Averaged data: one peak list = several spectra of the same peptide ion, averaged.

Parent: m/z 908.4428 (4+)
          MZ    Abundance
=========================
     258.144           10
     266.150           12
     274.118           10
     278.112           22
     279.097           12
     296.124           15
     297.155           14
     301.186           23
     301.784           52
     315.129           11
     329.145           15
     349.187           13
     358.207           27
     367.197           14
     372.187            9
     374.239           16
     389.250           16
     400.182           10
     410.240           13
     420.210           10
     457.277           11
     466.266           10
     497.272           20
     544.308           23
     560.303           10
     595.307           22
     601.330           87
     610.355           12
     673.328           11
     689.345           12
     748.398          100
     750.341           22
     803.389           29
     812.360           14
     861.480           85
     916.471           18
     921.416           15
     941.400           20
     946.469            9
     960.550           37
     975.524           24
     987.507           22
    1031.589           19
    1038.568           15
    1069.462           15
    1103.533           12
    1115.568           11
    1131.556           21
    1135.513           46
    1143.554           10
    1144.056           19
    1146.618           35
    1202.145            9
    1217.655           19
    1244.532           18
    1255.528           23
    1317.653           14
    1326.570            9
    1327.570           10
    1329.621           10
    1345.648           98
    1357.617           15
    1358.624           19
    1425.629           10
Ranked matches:
1. DVGGAAIDNHGQPLPPATVEGC[Carbamidomethyl]EQADAVLFGSVGGPK [very likely, 90%]
PTMs: carbamidomethylation on C22
Elemental formula: C156H244N44O54S
Bonds covered: 15 of 36
Order not shown by the fragments: D1-G4, A6-Q12, P13-L14, P15-Q24, G35-K37
Marked peaks: internal PPA 266.150, y3 301.186, internal QAD 315.129, b4 329.145, y4 358.207, internal PPAT 367.197, a5 372.187, b5 400.182, y5 457.277, internal PPATV 466.266, y6 544.308, internal PPATVE 595.307, y7 601.330, b14^2 673.328, y8 748.398, y9 861.480, y10 960.550, y11 1031.589, b12 1135.513, y12 1146.618, y13 1217.655, a14 1317.653, b14 1345.648

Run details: Sample from Escherichia coli. Fragmented using HCD.